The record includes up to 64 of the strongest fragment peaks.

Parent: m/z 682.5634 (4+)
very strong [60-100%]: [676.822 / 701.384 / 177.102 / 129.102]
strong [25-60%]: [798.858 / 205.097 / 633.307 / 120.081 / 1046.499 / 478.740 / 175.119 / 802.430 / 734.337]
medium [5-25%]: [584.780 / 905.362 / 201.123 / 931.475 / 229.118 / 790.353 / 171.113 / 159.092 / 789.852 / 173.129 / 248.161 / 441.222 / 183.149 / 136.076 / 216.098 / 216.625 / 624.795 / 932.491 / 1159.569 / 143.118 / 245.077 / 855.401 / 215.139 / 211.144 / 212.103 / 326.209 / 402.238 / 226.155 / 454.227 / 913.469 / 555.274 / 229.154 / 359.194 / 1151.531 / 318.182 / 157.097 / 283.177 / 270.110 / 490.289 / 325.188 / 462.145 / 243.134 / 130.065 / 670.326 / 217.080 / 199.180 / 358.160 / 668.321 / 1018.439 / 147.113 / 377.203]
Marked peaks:
175.12 → y1 +R
441.22 → y3 +HE
478.74 → y7(2+)
584.78 → y9(2+) +PD
633.31 → y10(2+) +P
676.82 → y11(2+) +S
734.34 → y12(2+) +D
798.86 → y13(2+) +E
855.40 → y14(2+) +I
905.36 → b9
1018.44 → b10 +L
1151.53 → y9-17
624.80 → y10-17(2+)
789.85 → y13-18(2+)
358.16 → internal IED
159.09 → imm W
790.35 → y13-18(2+) M+1
Peptide candidates: {"WSGLSGDSDLIEDSPPDMVREHER": "very likely, 90%"}
Calculated monoisotopic mass: 2726.2242 Da; Intensity explained: 35%; Bonds covered: 10 of 23; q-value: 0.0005

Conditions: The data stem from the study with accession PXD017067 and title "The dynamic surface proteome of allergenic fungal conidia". Recorded for this sample: organism: Alternaria alternata; material: resting conidia. The peptides come from proteins digested with trypsin. Acquisition instrument: Q Exactive.